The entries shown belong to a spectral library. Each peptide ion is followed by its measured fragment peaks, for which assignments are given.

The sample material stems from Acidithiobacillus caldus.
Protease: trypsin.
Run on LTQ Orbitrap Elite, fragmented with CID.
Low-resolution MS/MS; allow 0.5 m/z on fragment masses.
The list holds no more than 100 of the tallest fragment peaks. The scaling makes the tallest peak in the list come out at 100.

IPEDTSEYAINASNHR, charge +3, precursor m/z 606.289
312.51 1
349.97 1
404.28 1
406.25 1
426.16 2
433.42 1
447.25 1
456.30 1
468.40 1
489.14 4
503.81 2
504.68 1
511.75 2
513.30 4 y4
514.45 1 y4 13C
517.44 2
520.38 3
523.44 2 y9^2
524.87 1
539.81 1
542.74 3
560.50 1
562.50 4
563.15 9
568.82 100 y15^3
569.79 1
573.27 1
576.02 1
577.14 5
579.25 6
584.12 3
585.08 21
586.44 1
587.47 5
588.48 3
589.34 1
591.30 2
592.40 2
594.46 5
595.60 1
596.80 7
597.82 4
599.45 1
600.30 1
648.34 1
650.53 1
653.12 2 b12^2
664.43 3
665.35 1
681.73 3
698.38 8 y6
699.38 2 y6 13C
707.09 2
709.84 1
739.64 7 y13^2
742.64 1
772.56 1
777.50 2
778.45 1
794.62 1
795.49 4
804.15 18 y14^2
811.62 1
814.29 1
821.84 1
844.03 1
844.79 1
852.70 26 y15^2
853.75 2
1006.51 4 b9
1007.48 1 b9 13C
Estimated probability: 0.99

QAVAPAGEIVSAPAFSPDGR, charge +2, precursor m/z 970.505
282.20 4 b3-NH3
299.37 3
355.27 4
370.19 4 b4
386.13 13
411.39 5
444.21 11 y4
468.28 7
474.29 11
483.19 9
496.39 5
521.28 5 b6-NH3
522.24 3
525.19 7
526.39 3
531.23 19 y5
539.46 5
567.31 11 a7
568.31 24
585.33 10
596.29 9
609.32 3
638.43 3
646.32 10
667.34 3
668.40 4
678.36 7 y6
679.51 5
707.30 8 b8-NH3
724.45 6 b8
725.41 4
737.24 5
745.43 4
749.51 3
776.93 3
784.26 4
785.91 44 y16^2
792.49 4
796.66 4
820.47 8 b9-NH3
821.39 28 y17^2
826.49 27
835.85 5
837.41 13 b9
844.86 6
846.40 100 y8
847.33 7 y8 13C
855.42 17
856.61 4
864.74 4
895.40 5
917.44 24 y9
918.51 6
919.54 9 b10-NH3
923.43 11
924.54 4
925.43 9
929.49 3
936.48 17 b10
937.83 6
939.53 4
941.35 3
948.40 3
951.50 6
952.54 20
953.62 11
960.61 4
961.51 39 precursor-H2O^2
1004.46 47 y10
1005.44 9 y10 13C
1017.47 8
1023.56 6 b11
1032.56 11
1059.52 6
1076.54 11 b12-H2O
1085.65 8
1094.60 23 b12
1103.56 30 y11
1104.64 4 y11 13C
1131.68 4
1195.75 6
1216.66 17 y12
1217.93 3
1244.59 4 b14-H2O
1261.61 6
1262.78 3
1266.64 3
1272.63 7
1294.74 20
1295.70 8
1315.83 3
1345.72 5 y13
1386.77 3
1402.70 11 y14
1409.78 8 b15
1496.90 4 b16
1570.75 52 y16
1571.73 9 y16 13C
1641.84 11 y17
1690.78 3 b18-H2O
Estimated probability: 0.99

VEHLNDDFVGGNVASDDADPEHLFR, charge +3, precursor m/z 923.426
366.12 7 b3
399.79 22 y6^2
435.22 5 y3
479.22 8 b4
492.81 7 y8^2
550.27 6 y9^2
572.32 13 y4
585.07 6
592.21 4
649.65 8
651.34 10 y11^2
684.78 7
686.82 8 y12^2
687.60 5
698.99 16 b13^2
708.49 7
716.47 6
744.27 8
778.14 6
779.55 10
780.53 5
798.47 50 y6
799.44 19 y6 13C
800.45 10
807.53 17
808.24 12
816.11 15
816.88 7
821.98 9 y15^2
823.28 8 b7
841.23 7
842.08 20
847.16 11
847.78 100 y23^3
850.66 21 y16^2
851.76 4
880.73 5
884.69 8
885.75 5
890.88 7
892.66 10
893.83 14
895.03 7
900.23 17 y17^2
901.34 7
902.32 5
905.53 6
906.68 5
912.06 14
913.54 12 y7
914.47 18
953.62 5
970.43 6 b8
971.62 7
973.71 9 y18^2
984.44 10 y8
985.68 7
1029.55 12
1030.80 12 y19^2
1031.55 11
1066.54 5
1069.50 16 b9
1070.57 10 b9 13C
1088.45 5 y20^2
1089.18 11
1099.43 10 y9 or b21^2
1126.66 5 b10
1128.75 5
1145.66 41 y21^2
1146.48 23
1158.64 7 b22-H2O^2
1159.78 6
1167.50 6 b22^2
1168.25 6
1183.67 5 b11
1202.09 17 y22^2
1202.79 21
1214.58 7 y10
1215.71 10
1224.27 8 b23^2
1229.58 9
1230.51 8
1270.85 7 y23^2
1288.95 4
1297.77 11 b24^2
1298.84 5
1301.58 15 y11
1302.73 10 y11 13C
1316.72 9
1317.83 8
1358.52 6
1359.59 5
1372.61 21 y12
1373.73 20 y12 13C
1396.81 10
1431.80 7
1468.00 5
1503.00 5
1699.66 6 y16
1970.88 6 b19
Estimated probability: 0.99

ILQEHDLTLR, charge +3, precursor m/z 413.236
171.00 2
175.20 3 y1
199.10 17 a2
207.99 2
227.15 12 b2
228.27 2
232.08 9
234.07 2
242.57 2
275.54 3
288.34 2
296.41 2
298.15 2
301.30 2
311.27 2
315.18 2
326.17 2
327.99 4
329.35 2
337.93 2
355.39 6
357.36 2
361.17 2
365.35 2
368.81 4
371.32 2
374.09 1
375.61 3
376.42 2
377.46 4
378.80 1
381.28 5
382.22 2
383.06 2
385.19 4
386.54 3
388.45 2
389.23 3 y3
391.21 2
392.06 3
393.14 3
395.16 4
396.24 6
397.52 5
398.41 4
399.04 16
400.19 2
401.39 5
402.27 3
404.26 19
407.16 12
433.28 3
439.78 3
440.56 8
442.28 10 y7^2
446.22 2
447.25 2
450.47 5
454.98 2
456.51 2
458.77 3
468.79 2
471.15 2
472.28 4
472.89 7
474.83 8
482.34 3
488.43 3
490.56 2
493.84 4
495.28 4
496.39 3
497.51 67 y8-H2O^2
498.39 4
500.60 9
502.49 5
503.82 31
504.48 6
506.28 100 y8^2
507.05 16
512.73 8
517.48 5
518.39 2
531.67 2
532.55 12 b9^2
536.08 4
537.33 2
539.72 4
540.72 7
541.68 2
544.59 2
545.33 3
548.28 2
549.34 2
553.12 2
560.37 2
562.97 50 y9^2
564.06 2
580.96 3
651.47 2
Estimated probability: 0.99

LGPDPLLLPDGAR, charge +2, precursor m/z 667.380
213.03 12
270.16 6
303.18 9 y3
316.16 5
383.23 32 b4
384.16 7 b4 13C
397.53 5
398.54 5
418.50 4
475.08 7
476.28 39 y9^2
477.14 8
482.30 5
503.36 5
508.40 5
509.42 12
510.42 5
515.26 84 y5
516.26 8 y5 13C
517.33 8
520.39 5
524.94 14 y10-H2O^2
527.82 5
533.74 5
536.32 5
550.43 5
564.94 6
565.79 12
566.91 5
568.70 7
574.16 12
575.43 5 b6-H2O
582.42 77 y11^2
583.16 6
593.33 17 b6
596.93 5
601.62 5
602.44 58
603.49 8
604.60 5
607.33 5
609.37 5
610.78 28 y12^2
611.40 5
614.20 6
617.51 5
626.63 5
628.40 73 y6
629.40 11 y6 13C
630.34 5
632.35 8
645.41 7
646.41 8
649.24 26
652.52 5
654.98 4
658.46 41 precursor-H2O^2
699.37 4
703.42 14
704.54 5
706.42 45 b7
707.41 10 b7 13C
708.44 5
719.44 6
737.93 4
741.46 21 y7
742.46 5 y7 13C
751.47 6
752.41 5
761.96 10
784.84 4
785.56 4
790.49 7
791.56 5
794.58 15
795.54 13
796.52 7
797.72 15
801.52 4 b8-H2O
806.89 5
816.31 4
819.51 41 b8
820.52 8 b8 13C
844.92 6
849.55 4
850.45 8
854.54 6 y8
857.39 5
873.00 4
887.76 7
889.46 6
904.54 8
905.62 8
908.64 18
949.76 4
951.60 100 y9
952.73 24 y9 13C
1004.39 5
1031.59 8 b10
1057.56 5
Estimated probability: 0.99

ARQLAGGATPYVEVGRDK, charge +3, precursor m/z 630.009
235.20 6
263.21 4
265.06 4
327.17 7
341.24 4
354.02 48
355.05 8
356.02 46 b3
388.16 11
396.35 7
409.15 7
414.34 7
432.02 5
453.57 5
455.05 5
463.38 5
470.37 5
475.26 15 y4
484.59 4
503.50 8
506.08 20
506.96 15
508.02 63
509.00 31
512.46 4
531.98 39 y9^2
537.47 6
538.33 5
540.05 8
541.41 6
543.81 41 b11^2
554.32 6
560.27 4
561.06 9
564.40 4
568.76 11
570.55 8
572.30 4
573.31 6
574.18 7
574.84 5
575.64 4
576.70 6
583.72 5
585.14 7
586.36 4
587.22 5
588.34 100
594.36 6
596.69 4
598.49 8
599.50 8
600.95 14
602.26 5
608.18 6
608.88 6
609.66 10
610.64 14
611.32 7
612.32 11
613.38 22
614.37 42
615.71 17
618.54 22
619.60 7
621.27 16
621.96 18
622.91 14
624.30 13 precursor-H2O^3
656.45 10
657.46 6
703.47 9 y6
725.44 9 b8
729.67 5
755.43 5
757.53 9
780.28 6
782.48 5
797.67 5
802.60 6
803.65 6
805.92 9
808.52 6
814.33 5
814.99 62
815.67 25
822.41 5
826.45 16 b9
827.34 8 b9 13C
828.22 8
831.35 4
841.58 12
852.61 5
863.22 4
864.39 4
871.75 9 b17^2
873.31 6
880.84 5
1062.59 8 y9
1063.77 4 y9 13C
Estimated probability: 0.99